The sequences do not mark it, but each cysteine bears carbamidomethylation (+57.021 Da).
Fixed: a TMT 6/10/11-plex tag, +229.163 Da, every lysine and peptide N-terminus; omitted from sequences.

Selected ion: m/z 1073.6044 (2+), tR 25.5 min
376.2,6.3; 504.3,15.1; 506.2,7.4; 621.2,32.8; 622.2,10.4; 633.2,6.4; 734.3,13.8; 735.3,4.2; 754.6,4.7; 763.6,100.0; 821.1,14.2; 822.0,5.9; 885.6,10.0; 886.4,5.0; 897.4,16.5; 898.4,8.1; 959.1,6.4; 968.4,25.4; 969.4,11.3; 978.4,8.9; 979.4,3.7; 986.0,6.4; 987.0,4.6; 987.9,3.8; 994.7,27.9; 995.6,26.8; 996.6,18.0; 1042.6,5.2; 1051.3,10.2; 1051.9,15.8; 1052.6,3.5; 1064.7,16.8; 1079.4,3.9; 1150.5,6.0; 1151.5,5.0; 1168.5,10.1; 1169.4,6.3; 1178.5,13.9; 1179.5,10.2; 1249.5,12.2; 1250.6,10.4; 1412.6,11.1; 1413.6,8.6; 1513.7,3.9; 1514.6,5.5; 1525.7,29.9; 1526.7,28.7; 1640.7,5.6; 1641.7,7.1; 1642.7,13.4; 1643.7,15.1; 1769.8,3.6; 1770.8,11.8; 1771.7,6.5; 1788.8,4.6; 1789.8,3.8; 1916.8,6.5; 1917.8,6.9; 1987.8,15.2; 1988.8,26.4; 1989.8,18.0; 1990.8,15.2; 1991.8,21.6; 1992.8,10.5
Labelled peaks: 376.2: y1 | 504.3: y2 | 506.2: b2 | 621.2: b3 | 622.2: b3 iso1 | 633.2: y3 | 734.3: y4 | 735.3: y4 iso1 | 763.6: y9^2 | 821.1: y10^2 | 897.4: y5 | 898.4: y5 iso1 | 968.4: y6 | 969.4: y6 iso1 | 978.4: b4 | 979.4: b4 iso1 | 1064.7: precursor-18^2 | 1079.4: b5 | 1150.5: y8-18 | 1168.5: y8 | 1169.4: y8 iso1 | 1178.5: b6 | 1179.5: b6 iso1 | 1249.5: b7 | 1250.6: b7 iso1 | 1412.6: b8 | 1413.6: b8 iso1 | 1513.7: b9 | 1525.7: y9 | 1526.7: y9 iso1 | 1640.7: y10 | 1642.7: b10 | 1643.7: b10 iso1 | 1769.8: y11 | 1770.8: b11 | 1771.7: b11 iso1
Putative IDs: {"FEDKTVAYTEQK": 0.99}
Elemental formula: C89[13C]12H159N18[15N]3O29; Calculated monoisotopic mass: 2145.1926 Da; Bond coverage: 11 of 11; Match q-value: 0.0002; From protein: Protein disulfide-isomerase A3 (PDIA3, P30101)

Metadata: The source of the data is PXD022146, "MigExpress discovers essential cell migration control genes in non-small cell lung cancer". Sampled organism(s): Homo sapiens. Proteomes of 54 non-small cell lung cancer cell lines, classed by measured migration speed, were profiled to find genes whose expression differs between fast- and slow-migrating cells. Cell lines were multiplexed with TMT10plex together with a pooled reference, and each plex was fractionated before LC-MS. Sample details: material: cultured cells (cell lysate); medium: RPMI with 10% FBS. The proteins underwent trypsin digestion. Spectra from Orbitrap Fusion Lumos, fragmentation method CID. Fragment masses are of low resolution, good to about 0.5 m/z.